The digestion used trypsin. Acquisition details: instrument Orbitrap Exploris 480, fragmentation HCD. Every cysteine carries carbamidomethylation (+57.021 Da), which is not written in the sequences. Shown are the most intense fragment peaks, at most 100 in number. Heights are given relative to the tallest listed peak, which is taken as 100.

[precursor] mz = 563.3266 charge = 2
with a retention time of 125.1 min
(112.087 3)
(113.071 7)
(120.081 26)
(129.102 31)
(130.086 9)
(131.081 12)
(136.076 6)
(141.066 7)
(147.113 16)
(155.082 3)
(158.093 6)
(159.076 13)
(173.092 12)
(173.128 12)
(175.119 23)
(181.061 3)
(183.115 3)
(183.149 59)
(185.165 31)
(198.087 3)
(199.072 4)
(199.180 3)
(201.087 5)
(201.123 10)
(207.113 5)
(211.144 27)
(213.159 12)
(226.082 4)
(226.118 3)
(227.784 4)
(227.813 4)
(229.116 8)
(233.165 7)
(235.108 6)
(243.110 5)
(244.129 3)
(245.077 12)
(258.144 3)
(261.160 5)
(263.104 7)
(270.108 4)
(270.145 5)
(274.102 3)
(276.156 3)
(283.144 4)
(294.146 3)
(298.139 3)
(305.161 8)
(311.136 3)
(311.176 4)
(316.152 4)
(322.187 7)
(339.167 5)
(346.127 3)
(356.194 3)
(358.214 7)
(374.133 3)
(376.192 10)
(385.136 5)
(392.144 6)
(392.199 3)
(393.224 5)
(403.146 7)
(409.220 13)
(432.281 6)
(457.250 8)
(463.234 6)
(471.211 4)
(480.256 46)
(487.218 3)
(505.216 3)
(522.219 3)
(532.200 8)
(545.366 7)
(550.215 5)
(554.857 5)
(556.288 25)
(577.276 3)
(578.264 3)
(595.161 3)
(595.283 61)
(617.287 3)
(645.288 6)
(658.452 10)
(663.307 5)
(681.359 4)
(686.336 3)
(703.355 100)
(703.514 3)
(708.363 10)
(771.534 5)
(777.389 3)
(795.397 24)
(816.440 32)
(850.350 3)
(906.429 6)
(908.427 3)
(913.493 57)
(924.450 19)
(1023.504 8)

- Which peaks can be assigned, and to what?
  175.119 = y1, 393.224 = y3, 556.288 = y4, 703.355 = y5, 816.440 = y6, 913.493 = y7, 457.250 = y7++, 213.159 = b2, 158.093 = y1-NH3, 185.165 = a2, 358.214 = int. PIF, 112.087 = immonium R-NH3, 120.081 = immonium F, 136.076 = immonium Y

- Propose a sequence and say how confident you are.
  VLPIFYFAR - 0.95; VLPIFYAFR - 0.05
These differ by one swap of neighbours.

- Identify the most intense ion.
  What appears at m/z 703.355 is y5, namely the last 5 residues (FYFAR), charge 1+.